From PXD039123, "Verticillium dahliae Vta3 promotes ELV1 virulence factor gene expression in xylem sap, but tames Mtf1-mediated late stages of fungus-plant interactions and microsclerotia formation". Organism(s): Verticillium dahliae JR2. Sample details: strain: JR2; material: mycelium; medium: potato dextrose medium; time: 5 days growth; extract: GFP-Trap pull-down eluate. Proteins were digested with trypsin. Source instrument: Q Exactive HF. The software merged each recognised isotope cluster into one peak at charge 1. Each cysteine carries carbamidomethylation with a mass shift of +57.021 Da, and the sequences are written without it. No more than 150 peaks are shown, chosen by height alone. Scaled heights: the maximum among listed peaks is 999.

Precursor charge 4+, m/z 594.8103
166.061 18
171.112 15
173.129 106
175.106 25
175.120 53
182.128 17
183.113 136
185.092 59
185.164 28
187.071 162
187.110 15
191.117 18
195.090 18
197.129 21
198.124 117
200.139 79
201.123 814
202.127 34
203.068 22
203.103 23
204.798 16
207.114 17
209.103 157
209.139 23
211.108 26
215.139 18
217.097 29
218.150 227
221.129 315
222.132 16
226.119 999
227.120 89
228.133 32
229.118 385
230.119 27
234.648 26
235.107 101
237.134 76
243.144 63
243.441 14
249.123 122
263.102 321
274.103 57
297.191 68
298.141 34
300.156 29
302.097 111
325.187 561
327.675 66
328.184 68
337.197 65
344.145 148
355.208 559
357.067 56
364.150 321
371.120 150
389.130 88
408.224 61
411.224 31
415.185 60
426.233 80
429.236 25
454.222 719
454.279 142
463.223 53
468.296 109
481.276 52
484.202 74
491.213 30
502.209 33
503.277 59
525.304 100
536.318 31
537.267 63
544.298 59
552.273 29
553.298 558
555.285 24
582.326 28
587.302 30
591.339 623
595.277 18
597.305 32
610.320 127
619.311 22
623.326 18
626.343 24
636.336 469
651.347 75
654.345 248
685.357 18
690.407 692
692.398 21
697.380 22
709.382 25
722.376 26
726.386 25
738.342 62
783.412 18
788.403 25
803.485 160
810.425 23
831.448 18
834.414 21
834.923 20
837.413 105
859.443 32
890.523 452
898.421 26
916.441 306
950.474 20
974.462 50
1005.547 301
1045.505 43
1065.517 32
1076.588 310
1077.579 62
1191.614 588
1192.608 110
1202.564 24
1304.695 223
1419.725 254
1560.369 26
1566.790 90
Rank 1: GVPQVEVTFDIDADSIVHVHAK - 0.99
Mods: none; Formula: C106H166N28O34; Mass error: -0.0 ppm; Cleavages seen: 16 of 21; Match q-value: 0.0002; Source protein: Iron-sulfur cluster biogenesis chaperone, mitochondrial (BJF96_g2420, A0A2J8CSB9); Taxon: Verticillium dahliae; Measured neutral mass: 2375.212 Da; Order taken from the database: G1-V5, A21-K22
Peak identities: 200.139 y_2-H2O, 201.123 y_2-NH3, 202.127 y_2-NH3 iso1, 218.150 y_2, 274.103 int ADS, 300.156 int IDA, 302.097 int DAD, 325.187 int VPQ, 328.184 int VEV, 337.197 y_6-NH3^2, 344.145 int DID, 355.208 y_3, 364.150 int TFD, 389.130 int DADS, 415.185 int DIDA, 429.236 int VEVT, 454.279 y_4, 481.276 b_5, 491.213 int FDID, 503.277 y_9^2, 553.298 int PQVEV, 582.326 a_6, 587.302 y_11-H2O^2, 591.339 y_5, 610.320 b_6, 654.345 int PQVEVT, 690.407 y_6, 709.382 b_7, 803.485 y_7, 810.425 b_8, 834.414 y_15^2, 890.523 y_8, 1005.547 y_9, 1076.588 y_10, 1191.614 y_11, 1192.608 y_11 iso1, 1304.695 y_12, 1419.725 y_13, 1566.790 y_14